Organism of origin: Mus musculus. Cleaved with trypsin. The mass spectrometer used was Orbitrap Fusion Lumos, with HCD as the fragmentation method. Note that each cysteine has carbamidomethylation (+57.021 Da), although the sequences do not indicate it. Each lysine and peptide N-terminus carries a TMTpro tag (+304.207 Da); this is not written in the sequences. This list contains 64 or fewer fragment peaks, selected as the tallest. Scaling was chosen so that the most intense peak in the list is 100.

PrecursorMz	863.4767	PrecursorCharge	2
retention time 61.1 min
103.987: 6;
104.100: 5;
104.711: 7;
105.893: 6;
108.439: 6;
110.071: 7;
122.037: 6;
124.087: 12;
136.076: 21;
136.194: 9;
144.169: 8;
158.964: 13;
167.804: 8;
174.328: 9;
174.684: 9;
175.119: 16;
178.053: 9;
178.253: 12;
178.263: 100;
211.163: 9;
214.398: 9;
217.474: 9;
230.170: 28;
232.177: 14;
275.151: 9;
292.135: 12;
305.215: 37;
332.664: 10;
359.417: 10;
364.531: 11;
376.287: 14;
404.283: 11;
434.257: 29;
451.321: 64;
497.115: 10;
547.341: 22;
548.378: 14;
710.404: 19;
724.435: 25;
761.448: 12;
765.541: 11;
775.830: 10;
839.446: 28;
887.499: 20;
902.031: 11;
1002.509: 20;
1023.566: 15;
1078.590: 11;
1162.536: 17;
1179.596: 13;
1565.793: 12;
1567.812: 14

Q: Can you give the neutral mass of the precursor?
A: It is 1724.939 Da, since (m/z − 1.00728) × 2 gives that value.

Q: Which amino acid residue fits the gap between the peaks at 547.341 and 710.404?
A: A gap of 163.063 fits tyrosine (Y), residue mass 163.063.

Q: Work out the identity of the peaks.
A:
451.321: y1
305.215: whole tag
434.257: b1
839.446: b4
724.435: y3
547.341: b2
136.076: imm(Y)
1002.509: b5
887.499: y4
710.404: b3
1162.536: b6
1179.596: y6

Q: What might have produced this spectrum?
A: ELYEYCIK (99%)

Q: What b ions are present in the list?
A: b1, b2, b3, b4, b5 and b6.